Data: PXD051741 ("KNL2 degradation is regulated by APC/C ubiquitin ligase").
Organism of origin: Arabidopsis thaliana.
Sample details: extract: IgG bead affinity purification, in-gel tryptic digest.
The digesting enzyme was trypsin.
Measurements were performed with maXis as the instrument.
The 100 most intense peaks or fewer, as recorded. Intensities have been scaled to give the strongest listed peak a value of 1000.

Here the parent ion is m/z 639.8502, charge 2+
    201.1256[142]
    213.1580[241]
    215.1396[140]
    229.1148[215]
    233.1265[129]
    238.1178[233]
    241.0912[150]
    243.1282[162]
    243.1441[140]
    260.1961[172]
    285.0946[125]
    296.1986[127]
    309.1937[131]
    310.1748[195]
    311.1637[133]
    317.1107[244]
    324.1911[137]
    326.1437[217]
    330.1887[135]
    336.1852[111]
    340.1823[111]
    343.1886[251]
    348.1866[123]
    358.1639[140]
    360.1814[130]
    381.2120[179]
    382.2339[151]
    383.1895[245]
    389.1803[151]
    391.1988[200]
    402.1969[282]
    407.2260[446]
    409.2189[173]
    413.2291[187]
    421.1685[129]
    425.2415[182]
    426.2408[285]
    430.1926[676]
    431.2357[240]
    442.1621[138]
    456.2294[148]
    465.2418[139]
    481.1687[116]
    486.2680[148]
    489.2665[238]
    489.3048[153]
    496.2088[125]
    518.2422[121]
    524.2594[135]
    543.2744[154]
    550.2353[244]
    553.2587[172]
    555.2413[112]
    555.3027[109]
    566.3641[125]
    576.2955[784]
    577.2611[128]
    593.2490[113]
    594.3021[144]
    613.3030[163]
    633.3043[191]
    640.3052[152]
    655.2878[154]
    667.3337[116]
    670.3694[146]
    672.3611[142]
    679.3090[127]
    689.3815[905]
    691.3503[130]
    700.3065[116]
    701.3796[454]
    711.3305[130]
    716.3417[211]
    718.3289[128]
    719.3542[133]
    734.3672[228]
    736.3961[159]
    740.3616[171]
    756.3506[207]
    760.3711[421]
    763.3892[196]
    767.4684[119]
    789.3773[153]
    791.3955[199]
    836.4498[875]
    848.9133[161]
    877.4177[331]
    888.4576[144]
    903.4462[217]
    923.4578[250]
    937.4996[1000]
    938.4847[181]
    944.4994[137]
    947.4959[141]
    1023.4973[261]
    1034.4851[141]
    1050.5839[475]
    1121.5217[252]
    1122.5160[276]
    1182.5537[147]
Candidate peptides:
1. EVITFISNDIK - very strong
Molecular formula: C58H95N13O19
Explained intensity: 30%
Backbone bonds with an ion: 7 of 10
Neutral mass: 1277.686 Da
Order not shown by the fragments: E1-V2, N8-D9, I10-K11
Marked peaks: 201.1256 a2; 229.1148 b2; 260.1961 y2; 317.1107 int(SND); 324.1911 b3-18; 336.1852 y6-18^2+; 425.2415 b4-18; 430.1926 int(ISND); 489.2665 y4; 576.2955 y5; 672.3611 y6-17; 689.3815 y6; 836.4498 y7; 937.4996 y8; 1050.5839 y9